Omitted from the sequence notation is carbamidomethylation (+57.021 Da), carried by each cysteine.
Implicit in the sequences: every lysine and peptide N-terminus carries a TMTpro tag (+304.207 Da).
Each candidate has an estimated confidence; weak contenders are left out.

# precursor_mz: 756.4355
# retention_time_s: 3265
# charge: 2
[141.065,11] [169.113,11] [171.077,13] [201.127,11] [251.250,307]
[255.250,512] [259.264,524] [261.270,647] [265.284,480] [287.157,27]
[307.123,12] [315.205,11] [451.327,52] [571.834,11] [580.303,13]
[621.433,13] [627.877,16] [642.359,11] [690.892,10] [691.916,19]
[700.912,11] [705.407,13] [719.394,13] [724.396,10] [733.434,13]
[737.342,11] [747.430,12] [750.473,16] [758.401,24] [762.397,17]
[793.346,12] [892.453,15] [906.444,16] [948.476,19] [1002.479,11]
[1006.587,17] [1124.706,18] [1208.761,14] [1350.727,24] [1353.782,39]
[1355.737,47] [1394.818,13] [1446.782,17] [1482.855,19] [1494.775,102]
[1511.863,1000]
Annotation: 451.327 y1+ +K; 621.433 y3+ +GL; 750.473 y4+ +E; 1006.587 y6+ +QQ; 762.397 b4+; 948.476 b6+ +EG; 733.434 y4-NH3+; 747.430 precursor-H2O++
Possible identities:
* SNQQEGLK (probable)
PTMs: only the fixed ones
Calculated mass: 1510.8601 Da
Backbone bonds with an ion: 5 of 7
Neutral mass: 1510.856 Da
Residues the ladder does not order: S1-N2

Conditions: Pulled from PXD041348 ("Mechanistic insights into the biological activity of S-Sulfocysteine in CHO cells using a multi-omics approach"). Species of origin: Cricetulus griseus. Conditions of this sample: run type: fraction series; strain: CHO-K1 GS; material: cells; extract: tryptic peptides, high pH reversed-phase fraction; fraction: fraction 2. The protease here was trypsin. MS used: timsTOF Pro.